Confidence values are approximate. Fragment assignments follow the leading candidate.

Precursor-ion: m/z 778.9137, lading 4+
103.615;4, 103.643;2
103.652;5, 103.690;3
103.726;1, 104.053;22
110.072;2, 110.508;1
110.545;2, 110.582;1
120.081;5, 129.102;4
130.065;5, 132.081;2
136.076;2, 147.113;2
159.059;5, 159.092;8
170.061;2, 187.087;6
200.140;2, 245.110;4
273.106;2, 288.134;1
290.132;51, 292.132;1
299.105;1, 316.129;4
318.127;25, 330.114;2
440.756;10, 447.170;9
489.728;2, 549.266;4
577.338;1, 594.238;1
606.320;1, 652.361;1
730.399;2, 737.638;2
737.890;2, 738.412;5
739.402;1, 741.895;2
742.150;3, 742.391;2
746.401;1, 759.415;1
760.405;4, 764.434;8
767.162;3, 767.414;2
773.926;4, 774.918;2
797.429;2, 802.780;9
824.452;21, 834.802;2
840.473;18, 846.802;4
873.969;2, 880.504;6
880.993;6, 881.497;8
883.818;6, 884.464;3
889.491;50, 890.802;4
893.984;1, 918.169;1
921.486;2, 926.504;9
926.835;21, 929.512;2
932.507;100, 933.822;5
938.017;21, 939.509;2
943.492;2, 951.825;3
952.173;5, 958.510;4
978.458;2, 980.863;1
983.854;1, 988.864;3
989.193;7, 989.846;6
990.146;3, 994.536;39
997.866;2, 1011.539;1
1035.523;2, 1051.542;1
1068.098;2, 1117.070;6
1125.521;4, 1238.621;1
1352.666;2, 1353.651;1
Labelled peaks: immonium M (104.053) | immonium F (120.081) | y1-H2O (129.102) | immonium Y (136.076) | y1 (147.113) | immonium W (159.092) | WE-CO internal (288.134) | a2 (290.132) | WE internal (316.129) | b2 (318.127) | y7²⁺ (440.756) | b3 (447.170) | b7²⁺ (489.728) | y5 (577.338) | b4 (594.238) | y12²⁺ (738.412) | y19³⁺ (764.434) | y13²⁺ (773.926) | y20³⁺ (802.780) | y14²⁺ (824.452) | y21³⁺ (840.473) | y7 (880.504) | y15²⁺ (880.993) | y15²⁺+i (881.497) | y22³⁺ (889.491) | y16-NH3²⁺ (929.512) | y23³⁺ (932.507) | y16²⁺ (938.017) | b7 (978.458) | y24³⁺ (994.536) | y18²⁺ (1068.098) | b18²⁺ (1117.070) | b8 (1125.521) | b9 (1238.621) | b10 (1352.666)
First choice: MWEFLDRFINITAPNIRDFRGLPYK
Certainty: near certain, 99%
Modified residues: none; Formula: C146H218N38O36S; Precursor error: +4.5 ppm; Matched intensity: 71%; Cleavages seen: 16 of 24; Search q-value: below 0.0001; Species: Akkermansia muciniphila; Observed mass: 3111.626 Da; Order not shown by the fragments: P14-D18, F19-R20, G21-Y24

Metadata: Material from Akkermansia muciniphila ATCC BAA-835 was analysed. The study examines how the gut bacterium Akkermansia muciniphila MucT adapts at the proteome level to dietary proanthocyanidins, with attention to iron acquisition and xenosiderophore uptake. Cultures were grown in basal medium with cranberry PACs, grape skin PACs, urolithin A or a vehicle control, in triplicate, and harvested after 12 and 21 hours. The protease here was trypsin. Fragmentation was carried out by HCD, with Orbitrap Exploris 480 as the instrument.